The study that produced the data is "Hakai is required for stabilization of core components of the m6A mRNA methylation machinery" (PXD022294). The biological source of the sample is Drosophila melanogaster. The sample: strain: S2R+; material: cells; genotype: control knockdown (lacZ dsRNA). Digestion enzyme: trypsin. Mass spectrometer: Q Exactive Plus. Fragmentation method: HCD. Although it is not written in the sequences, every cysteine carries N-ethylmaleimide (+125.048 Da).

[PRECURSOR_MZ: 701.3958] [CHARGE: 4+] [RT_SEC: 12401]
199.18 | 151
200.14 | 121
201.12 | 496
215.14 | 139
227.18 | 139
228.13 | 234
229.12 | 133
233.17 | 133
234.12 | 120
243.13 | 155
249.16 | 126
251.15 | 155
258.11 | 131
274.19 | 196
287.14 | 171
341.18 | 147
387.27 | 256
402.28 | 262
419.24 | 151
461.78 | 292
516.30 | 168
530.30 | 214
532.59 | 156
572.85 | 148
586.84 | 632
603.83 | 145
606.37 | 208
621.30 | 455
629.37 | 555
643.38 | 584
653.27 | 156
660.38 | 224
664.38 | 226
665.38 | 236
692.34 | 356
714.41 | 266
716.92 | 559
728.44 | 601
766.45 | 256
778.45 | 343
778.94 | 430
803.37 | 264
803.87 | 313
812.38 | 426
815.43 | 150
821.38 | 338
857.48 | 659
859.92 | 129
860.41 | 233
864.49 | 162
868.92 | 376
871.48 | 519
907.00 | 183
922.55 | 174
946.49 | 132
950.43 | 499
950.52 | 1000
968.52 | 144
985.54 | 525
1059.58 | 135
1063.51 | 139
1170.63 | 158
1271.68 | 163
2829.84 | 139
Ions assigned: y2 274.19 | y3 387.27 | y5 629.37 | y6 728.44 | y7 857.48 | y8 985.54 | y10 1170.63 | y11 1271.68 | b2 251.15 | b5 606.37 | b10^2 530.30 | b11^2 586.84 | b12^2 643.38 | b13^2 716.92 | b14^2 766.45 | y8-17 968.52 | b8-18 871.48 | int(GGI) 228.13 | int(TGQ) 287.14
Rank 1: IHNKLPEGGILIFVTGQQEVNQLVR
Estimated confidence: high, 99%
Modifications: none
Formula: C126H208N36O36
Calculated monoisotopic mass: 2801.5552 Da
Bonds covered: 14 of 24
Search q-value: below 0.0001
Protein's organism: Drosophila melanogaster
Likely interfering peptide: QDM[+15.9949]PSALHRVEGASQLLEEASDMLR, charge 4, m/z 700.59; its peaks: y3 419.24 | y5 621.30 | y6 692.34 | y7 821.38 | y8 950.43 | y9 1063.51